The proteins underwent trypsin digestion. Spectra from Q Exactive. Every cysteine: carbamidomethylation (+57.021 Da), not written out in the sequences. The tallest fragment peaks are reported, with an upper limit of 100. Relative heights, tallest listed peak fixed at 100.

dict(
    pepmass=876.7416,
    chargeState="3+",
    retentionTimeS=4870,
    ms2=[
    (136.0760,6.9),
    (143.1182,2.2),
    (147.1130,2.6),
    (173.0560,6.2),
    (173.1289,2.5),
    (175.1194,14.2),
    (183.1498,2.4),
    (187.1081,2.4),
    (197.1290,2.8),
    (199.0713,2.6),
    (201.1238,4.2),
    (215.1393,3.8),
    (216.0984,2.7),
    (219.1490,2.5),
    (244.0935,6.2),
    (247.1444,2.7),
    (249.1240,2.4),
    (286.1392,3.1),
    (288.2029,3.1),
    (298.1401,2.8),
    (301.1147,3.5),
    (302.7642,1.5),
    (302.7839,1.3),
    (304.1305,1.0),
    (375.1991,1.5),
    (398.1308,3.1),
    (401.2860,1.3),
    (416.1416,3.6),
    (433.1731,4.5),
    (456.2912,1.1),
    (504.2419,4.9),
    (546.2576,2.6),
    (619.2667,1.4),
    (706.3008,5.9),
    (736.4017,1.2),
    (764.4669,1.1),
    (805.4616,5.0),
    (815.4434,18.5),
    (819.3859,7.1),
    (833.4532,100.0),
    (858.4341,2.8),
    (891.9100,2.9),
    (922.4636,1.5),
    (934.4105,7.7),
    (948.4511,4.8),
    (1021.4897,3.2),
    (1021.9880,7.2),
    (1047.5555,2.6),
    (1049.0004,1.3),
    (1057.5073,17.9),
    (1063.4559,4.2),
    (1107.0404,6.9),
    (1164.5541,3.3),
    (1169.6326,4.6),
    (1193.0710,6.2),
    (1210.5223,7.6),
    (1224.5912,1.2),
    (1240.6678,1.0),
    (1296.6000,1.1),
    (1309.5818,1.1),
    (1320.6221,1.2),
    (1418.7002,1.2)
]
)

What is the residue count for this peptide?
Peptide length = 24 residues.

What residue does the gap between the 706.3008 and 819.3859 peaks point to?
Difference 113.0851, in line with leucine or isoleucine (L/I) (residue mass 113.0841).

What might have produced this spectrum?
1. DGAGDVAFIRESTVFEDLSDEAER [99%]

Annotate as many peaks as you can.
175.12 is y1+; 375.20 is y3+; 504.24 is y4+; 619.27 is y5+; 706.30 is y6+; 819.39 is y7+; 934.41 is y8+; 1063.46 is y9+; 1210.52 is y10+; 1309.58 is y11+; 891.91 is y15++; 948.45 is y16++; 1021.99 is y17++; 1057.51 is y18++; 1107.04 is y19++; 1164.55 is y20++; 1193.07 is y21++; 173.06 is b2+; 244.09 is b3+; 301.11 is b4+; 416.14 is b5+; 1418.70 is b14+; 1049.00 is y18-NH3++; 398.13 is b5-H2O+; 216.10 is a3+; 286.14 is internal-DVA

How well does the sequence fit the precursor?
+1.6 ppm, based on a calculated m/z of 876.7402.